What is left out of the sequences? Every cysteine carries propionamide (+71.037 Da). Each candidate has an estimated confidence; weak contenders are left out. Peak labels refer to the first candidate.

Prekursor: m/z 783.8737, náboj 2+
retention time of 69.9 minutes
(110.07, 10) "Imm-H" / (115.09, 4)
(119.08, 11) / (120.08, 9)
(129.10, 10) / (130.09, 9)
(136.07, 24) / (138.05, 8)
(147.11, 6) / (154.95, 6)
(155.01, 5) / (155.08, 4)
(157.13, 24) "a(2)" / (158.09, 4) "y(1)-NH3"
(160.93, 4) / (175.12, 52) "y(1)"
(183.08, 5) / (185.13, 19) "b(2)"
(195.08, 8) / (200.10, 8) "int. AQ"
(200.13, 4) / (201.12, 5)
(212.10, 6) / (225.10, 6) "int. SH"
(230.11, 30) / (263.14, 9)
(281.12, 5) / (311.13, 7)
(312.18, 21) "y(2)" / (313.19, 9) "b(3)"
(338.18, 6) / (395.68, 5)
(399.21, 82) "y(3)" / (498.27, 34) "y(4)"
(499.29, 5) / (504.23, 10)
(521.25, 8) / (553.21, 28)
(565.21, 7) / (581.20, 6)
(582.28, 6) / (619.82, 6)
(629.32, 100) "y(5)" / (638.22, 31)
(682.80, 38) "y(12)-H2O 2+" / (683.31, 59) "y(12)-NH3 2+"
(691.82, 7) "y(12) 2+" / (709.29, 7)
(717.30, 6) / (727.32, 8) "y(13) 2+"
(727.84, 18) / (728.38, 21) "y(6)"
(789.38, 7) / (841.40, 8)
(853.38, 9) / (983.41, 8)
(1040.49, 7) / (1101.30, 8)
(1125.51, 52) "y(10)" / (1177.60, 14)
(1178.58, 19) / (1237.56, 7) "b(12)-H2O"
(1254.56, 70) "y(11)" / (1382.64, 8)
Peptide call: LAQEN[-17.0265]GWGVMVSHR
Certainty: moderate
Observed mass: 1565.733 Da

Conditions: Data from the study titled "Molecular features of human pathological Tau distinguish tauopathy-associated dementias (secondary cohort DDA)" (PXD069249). The sample is from Homo sapiens. The sample: material: brain tissue, Brodmann area 39; extract: sarkosyl-insoluble fraction; clinical group: corticobasal degeneration. Proteins were proteolysed with trypsin. Acquisition: HCD on Q Exactive HF.